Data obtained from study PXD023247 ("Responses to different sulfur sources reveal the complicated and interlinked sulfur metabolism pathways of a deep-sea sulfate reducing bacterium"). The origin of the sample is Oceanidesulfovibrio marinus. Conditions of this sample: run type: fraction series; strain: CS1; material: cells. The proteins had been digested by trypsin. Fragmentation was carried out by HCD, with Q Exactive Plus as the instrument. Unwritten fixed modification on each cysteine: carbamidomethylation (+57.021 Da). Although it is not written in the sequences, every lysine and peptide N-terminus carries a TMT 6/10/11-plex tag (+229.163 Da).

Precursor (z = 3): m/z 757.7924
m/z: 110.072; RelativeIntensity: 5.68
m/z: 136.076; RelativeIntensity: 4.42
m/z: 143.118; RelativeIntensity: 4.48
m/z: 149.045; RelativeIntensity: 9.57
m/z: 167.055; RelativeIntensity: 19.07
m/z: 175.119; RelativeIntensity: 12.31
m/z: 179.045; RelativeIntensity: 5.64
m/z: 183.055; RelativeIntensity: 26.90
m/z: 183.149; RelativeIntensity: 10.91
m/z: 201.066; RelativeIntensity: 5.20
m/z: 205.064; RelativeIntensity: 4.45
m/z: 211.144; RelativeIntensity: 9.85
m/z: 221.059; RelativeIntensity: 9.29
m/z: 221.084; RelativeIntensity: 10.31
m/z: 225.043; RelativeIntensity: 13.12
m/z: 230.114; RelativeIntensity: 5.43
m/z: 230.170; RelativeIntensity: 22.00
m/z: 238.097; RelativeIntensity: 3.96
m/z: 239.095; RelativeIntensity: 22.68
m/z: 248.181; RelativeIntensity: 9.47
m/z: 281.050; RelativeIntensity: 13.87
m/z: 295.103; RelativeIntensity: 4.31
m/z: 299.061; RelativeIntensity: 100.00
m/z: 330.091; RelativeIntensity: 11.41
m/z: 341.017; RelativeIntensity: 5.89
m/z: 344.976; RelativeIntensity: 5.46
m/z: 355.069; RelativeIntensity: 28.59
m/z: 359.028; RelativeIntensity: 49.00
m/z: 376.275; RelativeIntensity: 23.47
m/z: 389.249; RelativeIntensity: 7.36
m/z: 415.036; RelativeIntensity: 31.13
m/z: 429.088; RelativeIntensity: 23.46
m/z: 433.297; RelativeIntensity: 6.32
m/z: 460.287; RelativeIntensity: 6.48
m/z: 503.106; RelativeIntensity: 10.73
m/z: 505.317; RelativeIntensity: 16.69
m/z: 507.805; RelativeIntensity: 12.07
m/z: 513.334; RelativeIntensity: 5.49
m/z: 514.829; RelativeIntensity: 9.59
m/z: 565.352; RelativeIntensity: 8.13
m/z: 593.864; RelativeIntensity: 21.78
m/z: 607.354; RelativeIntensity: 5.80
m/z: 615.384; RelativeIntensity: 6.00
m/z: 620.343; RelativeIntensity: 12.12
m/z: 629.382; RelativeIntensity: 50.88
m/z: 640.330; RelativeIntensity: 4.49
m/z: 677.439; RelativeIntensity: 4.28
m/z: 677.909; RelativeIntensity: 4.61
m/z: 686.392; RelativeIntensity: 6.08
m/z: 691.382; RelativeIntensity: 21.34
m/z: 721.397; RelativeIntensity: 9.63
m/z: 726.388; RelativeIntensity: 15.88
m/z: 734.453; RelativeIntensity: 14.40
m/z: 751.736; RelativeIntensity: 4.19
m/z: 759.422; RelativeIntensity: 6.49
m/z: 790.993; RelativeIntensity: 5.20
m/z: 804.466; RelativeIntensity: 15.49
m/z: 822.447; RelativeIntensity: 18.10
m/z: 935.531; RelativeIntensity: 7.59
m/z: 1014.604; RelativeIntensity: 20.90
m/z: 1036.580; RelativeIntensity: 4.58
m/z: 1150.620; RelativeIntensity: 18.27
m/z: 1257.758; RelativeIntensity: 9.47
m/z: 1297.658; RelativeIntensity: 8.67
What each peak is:
b8^2 629.382
y1 376.275
tag ion 230.170
b7^2 593.864
y4 691.382
y7 1014.604
y2 505.317
y5 804.466
b10^2 734.453
y3 620.343
y7^2 507.805
b5^2 514.829
b8 1257.758
b6^2 565.352
int TGA 230.114
b11^2 790.993
b9^2 677.909
Proposed peptide: KLAQETGAPILADEK - 99%
Modified residues: only the fixed ones; Molecular formula: C93[13C]12H178N21[15N]3O30; Mass error: +4.4 ppm; Intensity explained: 31%; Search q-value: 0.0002